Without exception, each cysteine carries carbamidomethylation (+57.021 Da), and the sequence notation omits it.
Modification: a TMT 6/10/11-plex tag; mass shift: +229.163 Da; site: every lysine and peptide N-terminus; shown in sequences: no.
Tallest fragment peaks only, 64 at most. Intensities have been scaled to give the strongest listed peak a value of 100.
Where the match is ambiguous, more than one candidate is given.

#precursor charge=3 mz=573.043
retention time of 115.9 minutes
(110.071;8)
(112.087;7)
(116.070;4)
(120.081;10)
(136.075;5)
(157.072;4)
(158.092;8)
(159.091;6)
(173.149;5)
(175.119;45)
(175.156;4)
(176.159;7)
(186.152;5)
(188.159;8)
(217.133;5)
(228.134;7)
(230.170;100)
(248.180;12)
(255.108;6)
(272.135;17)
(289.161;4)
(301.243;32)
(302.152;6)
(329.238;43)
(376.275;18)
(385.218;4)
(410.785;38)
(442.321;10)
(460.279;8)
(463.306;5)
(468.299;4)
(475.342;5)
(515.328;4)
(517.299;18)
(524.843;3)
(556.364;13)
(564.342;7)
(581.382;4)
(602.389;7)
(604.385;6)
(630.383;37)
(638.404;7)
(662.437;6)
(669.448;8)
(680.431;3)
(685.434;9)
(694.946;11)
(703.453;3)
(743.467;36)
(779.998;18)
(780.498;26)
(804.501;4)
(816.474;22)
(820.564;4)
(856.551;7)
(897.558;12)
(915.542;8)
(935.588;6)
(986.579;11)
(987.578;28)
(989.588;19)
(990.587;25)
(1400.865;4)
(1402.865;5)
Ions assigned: 376.275 (y1 +K), 820.564 (y3 +SK), 410.785 (y3^2), 935.588 (y4 +D), 468.299 (y4^2), 524.843 (y5^2 +I), 581.382 (y6^2 +L), 638.404 (y7^2 +N), 694.946 (y8^2 +I), 329.238 (b1 +V), 442.321 (b2 +I), 556.364 (b3 +N), 669.448 (b4 +L), 897.558 (b6 +ID), 301.243 (a1), 230.170 (whole tag)
Peptide call: VINLIDSKK
Est. probability: 98%
Explained intensity: 38%
Cleavages seen: 7 of 8
Protein match: Aldehyde dehydrogenase, dimeric NADP-preferring (Aldh3a1, P47739)
Position in protein: 294-302
Measured neutral mass: 1716.107 Da
Order taken from the database: S7-K8

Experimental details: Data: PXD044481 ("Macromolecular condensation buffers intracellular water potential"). Species: Mus musculus. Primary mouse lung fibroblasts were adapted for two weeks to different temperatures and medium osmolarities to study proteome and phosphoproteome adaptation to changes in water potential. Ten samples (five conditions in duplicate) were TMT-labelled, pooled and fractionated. Sample conditions: material: primary lung fibroblasts; tmt channels: control, hypoosmotic, hyperosmotic, low temperature, high temperature (duplicates) mixed in one run. Proteins were digested with trypsin. Instrument: Q Exactive (fragmentation by HCD).